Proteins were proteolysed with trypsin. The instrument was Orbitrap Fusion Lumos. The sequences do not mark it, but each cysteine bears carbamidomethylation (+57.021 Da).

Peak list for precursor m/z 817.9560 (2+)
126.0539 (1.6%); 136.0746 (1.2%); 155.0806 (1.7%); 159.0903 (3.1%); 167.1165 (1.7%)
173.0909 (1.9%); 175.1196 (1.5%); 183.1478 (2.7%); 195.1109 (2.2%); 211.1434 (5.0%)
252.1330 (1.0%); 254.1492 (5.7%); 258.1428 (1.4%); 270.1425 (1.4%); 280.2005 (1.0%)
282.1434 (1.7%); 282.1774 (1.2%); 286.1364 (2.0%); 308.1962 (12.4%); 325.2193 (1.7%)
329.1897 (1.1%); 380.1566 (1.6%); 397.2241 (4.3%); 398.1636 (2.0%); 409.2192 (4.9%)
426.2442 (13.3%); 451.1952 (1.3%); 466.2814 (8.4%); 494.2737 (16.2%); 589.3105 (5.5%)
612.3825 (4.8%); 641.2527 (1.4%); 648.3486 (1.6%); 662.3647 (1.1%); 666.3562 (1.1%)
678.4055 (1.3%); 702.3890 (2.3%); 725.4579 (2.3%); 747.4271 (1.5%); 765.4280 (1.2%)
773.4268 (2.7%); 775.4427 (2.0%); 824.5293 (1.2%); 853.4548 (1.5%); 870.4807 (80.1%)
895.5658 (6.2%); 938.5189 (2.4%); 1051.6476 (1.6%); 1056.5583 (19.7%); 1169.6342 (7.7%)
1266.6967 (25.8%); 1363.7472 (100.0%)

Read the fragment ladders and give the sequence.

Given a precursor m/z of 817.9560 and a charge of 2+, the neutral mass equals 1633.897 Da.

Start at 19.018 (water plus a proton) and follow the y series from the C-terminus:
y1 175.1196: +156.1018 = R
y3 329.1897: +154.0701 = maybe G + P; order not shown
y4 426.2442: +97.0545 = P
y5 589.3105: +163.0663 = Y
y6 702.3890: +113.0785 = L/I
y7 773.4268: +71.0378 = A
y8 870.4807: +97.0539 = P
y9 1056.5583: +186.0776 = W
y10 1169.6342: +113.0759 = L/I
y11 1266.6967: +97.0625 = P
y12 1363.7472: +97.0505 = P
Delta (MH+ - last y): 271.16 = a gap of unknown composition

Reading from the N-terminal end, the b series starts at a proton (1.007):
b2 173.0909: +172.0836 = maybe A + T; order not shown
b ion 765.4280: +592.3371 = a gap of unknown composition

b 173.0909 plus y 1363.7472 differs from the neutral mass plus two protons by 99.07 = V

What the steps support is <gap 172.0836>VPPLWPALYP<gap 154.0701>R; they leave the rest open. L = Leu or Ile.

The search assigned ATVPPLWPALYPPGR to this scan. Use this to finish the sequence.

172.0836 Da is AT, whose residues add up to 172.085.
154.0701 Da is PG, whose residues add up to 154.074.
Total: 1633.898 Da calculated, 1633.897 Da from the precursor.

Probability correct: 99%
Matched peaks: 136.0746 is immonium Y | 155.0806 is b2-H2O | 159.0903 is immonium W | 167.1165 is PP-CO internal | 173.0909 is b2 | 175.1196 is y1 | 183.1478 is PL-CO internal | 195.1109 is PP internal | 211.1434 is PL internal | 252.1330 is PPG internal | 254.1492 is b3-H2O | 282.1774 is PAL internal | 308.1962 is PPL internal | 329.1897 is y3 | 397.2241 is PLW internal | 409.2192 is y4-NH3 | 426.2442 is y4 | 494.2737 is PPLW internal | 589.3105 is y5 | 662.3647 is PPLWPA internal | 702.3890 is y6 | 747.4271 is b7-H2O | 765.4280 is b7 | 773.4268 is y7 | 853.4548 is y8-NH3 | 870.4807 is y8 | 1056.5583 is y9 | 1169.6342 is y10 | 1266.6967 is y11 | 1363.7472 is y12